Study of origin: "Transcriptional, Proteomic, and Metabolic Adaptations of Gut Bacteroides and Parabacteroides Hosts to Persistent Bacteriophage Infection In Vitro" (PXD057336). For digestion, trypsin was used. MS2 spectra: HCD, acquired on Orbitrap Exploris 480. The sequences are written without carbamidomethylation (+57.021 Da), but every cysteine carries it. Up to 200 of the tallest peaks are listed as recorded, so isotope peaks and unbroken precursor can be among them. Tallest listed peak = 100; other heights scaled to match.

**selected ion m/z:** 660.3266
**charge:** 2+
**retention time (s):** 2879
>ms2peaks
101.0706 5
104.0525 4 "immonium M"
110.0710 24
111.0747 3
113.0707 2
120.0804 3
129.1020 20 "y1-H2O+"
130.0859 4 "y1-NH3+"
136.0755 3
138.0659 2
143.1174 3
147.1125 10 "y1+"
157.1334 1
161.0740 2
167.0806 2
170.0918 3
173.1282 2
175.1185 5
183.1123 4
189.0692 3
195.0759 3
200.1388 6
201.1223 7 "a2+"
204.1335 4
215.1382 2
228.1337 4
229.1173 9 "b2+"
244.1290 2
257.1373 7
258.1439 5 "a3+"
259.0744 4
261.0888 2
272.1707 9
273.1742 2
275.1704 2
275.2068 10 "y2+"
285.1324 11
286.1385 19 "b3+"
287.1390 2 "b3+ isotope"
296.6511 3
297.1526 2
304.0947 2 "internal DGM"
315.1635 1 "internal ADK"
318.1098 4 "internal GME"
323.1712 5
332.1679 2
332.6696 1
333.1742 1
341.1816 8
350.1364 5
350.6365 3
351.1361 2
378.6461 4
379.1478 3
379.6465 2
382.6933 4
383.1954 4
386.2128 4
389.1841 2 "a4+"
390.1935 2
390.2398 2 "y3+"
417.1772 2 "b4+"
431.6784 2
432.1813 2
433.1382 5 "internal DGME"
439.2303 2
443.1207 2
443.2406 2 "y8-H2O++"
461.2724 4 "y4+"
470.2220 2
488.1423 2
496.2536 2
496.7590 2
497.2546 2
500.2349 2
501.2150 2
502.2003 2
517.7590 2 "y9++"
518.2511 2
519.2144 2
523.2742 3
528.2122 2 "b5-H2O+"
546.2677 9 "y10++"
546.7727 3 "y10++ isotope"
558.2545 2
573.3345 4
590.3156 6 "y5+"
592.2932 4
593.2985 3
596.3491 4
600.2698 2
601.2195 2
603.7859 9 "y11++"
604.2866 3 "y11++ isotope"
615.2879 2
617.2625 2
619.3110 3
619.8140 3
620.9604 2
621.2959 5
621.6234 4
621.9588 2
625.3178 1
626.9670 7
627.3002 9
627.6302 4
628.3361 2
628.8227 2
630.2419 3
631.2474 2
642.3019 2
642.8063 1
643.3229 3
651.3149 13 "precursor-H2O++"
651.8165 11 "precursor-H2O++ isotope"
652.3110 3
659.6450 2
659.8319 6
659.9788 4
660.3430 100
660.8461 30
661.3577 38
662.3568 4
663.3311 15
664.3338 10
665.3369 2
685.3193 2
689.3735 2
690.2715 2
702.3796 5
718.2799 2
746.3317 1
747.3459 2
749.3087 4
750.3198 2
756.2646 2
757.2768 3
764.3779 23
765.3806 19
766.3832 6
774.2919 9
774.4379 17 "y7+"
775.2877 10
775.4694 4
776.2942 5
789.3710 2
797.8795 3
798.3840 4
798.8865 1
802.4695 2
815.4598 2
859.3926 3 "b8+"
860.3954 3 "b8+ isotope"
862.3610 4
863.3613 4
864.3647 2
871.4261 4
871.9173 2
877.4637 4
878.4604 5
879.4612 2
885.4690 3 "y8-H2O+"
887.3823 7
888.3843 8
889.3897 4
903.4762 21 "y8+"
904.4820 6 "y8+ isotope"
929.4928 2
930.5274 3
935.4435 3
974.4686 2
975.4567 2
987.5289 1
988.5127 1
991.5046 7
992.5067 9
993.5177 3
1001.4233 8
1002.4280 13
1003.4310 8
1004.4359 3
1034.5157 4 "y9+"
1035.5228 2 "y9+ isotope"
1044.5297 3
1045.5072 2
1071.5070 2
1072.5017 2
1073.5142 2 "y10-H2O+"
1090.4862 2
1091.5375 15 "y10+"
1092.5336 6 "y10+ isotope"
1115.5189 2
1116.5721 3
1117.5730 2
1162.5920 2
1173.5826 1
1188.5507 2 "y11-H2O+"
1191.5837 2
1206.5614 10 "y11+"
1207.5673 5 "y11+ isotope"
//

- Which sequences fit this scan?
  LDGMEIAEADKK (very strong, 99%)